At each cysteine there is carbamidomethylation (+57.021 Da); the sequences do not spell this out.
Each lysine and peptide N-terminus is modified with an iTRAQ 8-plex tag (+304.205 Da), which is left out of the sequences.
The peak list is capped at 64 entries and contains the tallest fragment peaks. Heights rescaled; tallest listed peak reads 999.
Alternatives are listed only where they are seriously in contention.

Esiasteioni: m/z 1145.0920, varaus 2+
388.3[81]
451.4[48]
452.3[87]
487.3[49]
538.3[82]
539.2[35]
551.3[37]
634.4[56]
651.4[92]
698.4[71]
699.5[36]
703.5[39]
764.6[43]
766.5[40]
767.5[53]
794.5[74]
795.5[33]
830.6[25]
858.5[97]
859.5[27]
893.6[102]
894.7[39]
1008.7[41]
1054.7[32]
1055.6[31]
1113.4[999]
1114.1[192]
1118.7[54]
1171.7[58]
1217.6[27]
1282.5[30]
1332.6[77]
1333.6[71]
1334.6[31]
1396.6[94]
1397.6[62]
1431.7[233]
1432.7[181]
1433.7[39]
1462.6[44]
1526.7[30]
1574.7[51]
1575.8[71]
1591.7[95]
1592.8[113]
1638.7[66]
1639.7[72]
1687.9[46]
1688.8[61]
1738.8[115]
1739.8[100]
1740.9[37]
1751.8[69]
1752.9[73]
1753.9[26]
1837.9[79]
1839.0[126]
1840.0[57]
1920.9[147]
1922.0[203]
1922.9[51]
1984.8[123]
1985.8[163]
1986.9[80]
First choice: M(+15.99)VFCPYYDEILSK - 99%
Modifications: oxidation on M1; Calculated mass: 2288.1682 Da; Precursor error: +0.5 ppm; Cleavages seen: 11 of 12; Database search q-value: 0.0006; Measured neutral mass: 2288.169 Da
Peak identities: 451.4 (y1); 538.3 (y2); 651.4 (y3); 764.6 (y4); 893.6 (y5); 1008.7 (y6); 1171.7 (y7); 1431.7 (y9); 1591.7 (y10); 1738.8 (y11); 1837.9 (y12); 452.3 (b1); 551.3 (b2); 698.4 (b3); 858.5 (b4); 1118.7 (b6); 1396.6 (b8); 1638.7 (b10); 1751.8 (b11); 1839.0 (b12); 634.4 (y3-NH3); 1574.7 (y10-NH3); 539.2 (y2 iso1); 699.5 (b3 iso1); 859.5 (b4 iso1); 894.7 (y5 iso1); 1397.6 (b8 iso1); 1432.7 (y9 iso1); 1592.8 (y10 iso1); 1639.7 (b10 iso1); 1739.8 (y11 iso1); 1752.9 (b11 iso1); 1840.0 (b12 iso1)

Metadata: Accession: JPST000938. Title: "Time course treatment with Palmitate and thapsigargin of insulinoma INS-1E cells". In terms of species, the sample is from Rattus rattus. The protease used was trypsin. Precursors were fragmented using CID; instrument: LTQ Orbitrap Velos. Low-resolution MS/MS; allow 0.5 m/z on fragment masses.